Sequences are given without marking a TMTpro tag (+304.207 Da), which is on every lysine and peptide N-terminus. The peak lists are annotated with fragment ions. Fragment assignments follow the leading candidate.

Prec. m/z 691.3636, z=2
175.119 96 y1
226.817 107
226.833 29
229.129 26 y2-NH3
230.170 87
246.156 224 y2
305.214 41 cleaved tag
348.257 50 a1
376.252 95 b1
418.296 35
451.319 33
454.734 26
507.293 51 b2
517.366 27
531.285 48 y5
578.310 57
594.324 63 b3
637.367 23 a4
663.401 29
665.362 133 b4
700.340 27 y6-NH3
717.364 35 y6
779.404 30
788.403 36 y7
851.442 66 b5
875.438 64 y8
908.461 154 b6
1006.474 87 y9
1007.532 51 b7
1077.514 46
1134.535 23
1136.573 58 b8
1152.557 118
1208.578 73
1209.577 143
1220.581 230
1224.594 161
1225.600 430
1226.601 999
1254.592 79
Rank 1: AMSAWGVEAR - high
Elemental formula: C54[13C]7H97N15[15N]2O17S | Cleavages seen: 9 of 9 | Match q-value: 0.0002 | Neutral mass: 1380.713 Da | Residues whose order the peaks leave open: none

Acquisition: Protease: trypsin. Spectrometer: Orbitrap Fusion Lumos.